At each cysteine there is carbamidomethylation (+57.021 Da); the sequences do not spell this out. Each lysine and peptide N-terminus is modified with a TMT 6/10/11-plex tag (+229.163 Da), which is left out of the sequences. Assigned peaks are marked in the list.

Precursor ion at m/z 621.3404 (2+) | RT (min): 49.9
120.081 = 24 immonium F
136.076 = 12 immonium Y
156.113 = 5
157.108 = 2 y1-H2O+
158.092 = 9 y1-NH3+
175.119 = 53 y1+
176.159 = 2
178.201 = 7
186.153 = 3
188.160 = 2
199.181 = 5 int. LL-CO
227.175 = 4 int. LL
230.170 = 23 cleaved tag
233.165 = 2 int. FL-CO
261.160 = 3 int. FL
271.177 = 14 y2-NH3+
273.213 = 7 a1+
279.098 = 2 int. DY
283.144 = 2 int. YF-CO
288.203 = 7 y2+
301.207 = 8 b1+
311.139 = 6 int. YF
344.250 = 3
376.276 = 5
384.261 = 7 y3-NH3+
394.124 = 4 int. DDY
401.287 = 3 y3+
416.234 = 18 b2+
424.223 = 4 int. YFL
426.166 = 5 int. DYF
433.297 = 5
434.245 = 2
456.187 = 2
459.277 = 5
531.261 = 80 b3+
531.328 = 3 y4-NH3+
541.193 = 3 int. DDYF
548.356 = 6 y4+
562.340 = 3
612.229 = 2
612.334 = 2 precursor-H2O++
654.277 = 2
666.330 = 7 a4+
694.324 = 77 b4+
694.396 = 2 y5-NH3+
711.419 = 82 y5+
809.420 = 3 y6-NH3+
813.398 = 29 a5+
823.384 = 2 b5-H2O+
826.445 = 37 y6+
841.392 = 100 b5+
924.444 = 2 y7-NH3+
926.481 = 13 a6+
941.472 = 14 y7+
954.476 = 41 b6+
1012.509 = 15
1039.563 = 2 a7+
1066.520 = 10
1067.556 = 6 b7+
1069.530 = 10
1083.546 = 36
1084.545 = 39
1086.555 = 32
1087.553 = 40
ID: ADDYFLLR, confident, 99%
Chemical formula: C55[13C]4H89N12[15N]O16 | Intensity explained: 76% | Bond coverage: 7 of 7 | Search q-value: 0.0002 | Protein: SEC14-like protein 4 (Sec14l4, Q8R0F9) | Location: 33-40 | Measured neutral mass: 1240.666 Da | Order not shown by the fragments: none

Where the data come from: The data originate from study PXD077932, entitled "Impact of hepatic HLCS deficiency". Sample from Mus musculus. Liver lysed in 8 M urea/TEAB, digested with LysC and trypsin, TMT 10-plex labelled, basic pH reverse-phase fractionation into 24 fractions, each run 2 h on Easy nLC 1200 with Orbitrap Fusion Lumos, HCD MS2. Recorded for this sample: run type: fraction series; material: liver; genotype: Hlcs floxed; time: 24 h fasted; tmt mix: eGFP-injected control and iCre-injected Hlcs liver knockout; fraction: 1. Proteolysis: trypsin. The measurements used Orbitrap Fusion Lumos as the mass spectrometer and HCD for fragmentation.